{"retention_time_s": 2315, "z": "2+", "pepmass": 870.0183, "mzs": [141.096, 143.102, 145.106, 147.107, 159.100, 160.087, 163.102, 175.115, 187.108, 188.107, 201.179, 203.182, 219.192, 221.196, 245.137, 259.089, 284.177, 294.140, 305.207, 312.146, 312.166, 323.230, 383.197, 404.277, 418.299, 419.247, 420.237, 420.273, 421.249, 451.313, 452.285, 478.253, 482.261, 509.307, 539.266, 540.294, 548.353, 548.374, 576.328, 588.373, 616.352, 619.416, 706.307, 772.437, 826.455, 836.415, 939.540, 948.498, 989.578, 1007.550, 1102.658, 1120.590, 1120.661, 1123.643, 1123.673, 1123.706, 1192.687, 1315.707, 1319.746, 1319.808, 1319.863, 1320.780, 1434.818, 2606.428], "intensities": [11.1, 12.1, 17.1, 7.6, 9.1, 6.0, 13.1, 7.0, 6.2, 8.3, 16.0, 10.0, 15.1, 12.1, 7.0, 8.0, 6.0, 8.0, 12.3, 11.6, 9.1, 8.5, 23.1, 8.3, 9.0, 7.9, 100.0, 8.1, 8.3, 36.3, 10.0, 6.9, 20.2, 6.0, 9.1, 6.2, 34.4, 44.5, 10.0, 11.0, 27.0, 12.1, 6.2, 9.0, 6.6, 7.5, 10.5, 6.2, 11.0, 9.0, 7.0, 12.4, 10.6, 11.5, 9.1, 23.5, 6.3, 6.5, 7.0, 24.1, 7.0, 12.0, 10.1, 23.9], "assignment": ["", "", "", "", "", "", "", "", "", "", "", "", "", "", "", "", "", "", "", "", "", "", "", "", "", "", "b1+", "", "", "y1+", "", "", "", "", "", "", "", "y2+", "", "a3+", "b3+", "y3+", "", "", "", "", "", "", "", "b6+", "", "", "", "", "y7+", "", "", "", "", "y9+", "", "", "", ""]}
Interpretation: (itraq8)-DPVPFFLAPK(itraq8) [99%]
Elemental formula: C71[13C]14H131N17[15N]2O19 | Intensity explained: 32% | Bond coverage: 6 of 9 | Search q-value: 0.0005

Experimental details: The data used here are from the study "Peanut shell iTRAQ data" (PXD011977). Sample source (organism): Arachis hypogaea. Conditions of this sample: run type: fraction series; material: shell; extract: high-pH reversed-phase peptide fraction; itraq channels: mixed treatment conditions. Proteins were digested with trypsin. Run on TripleTOF 5600.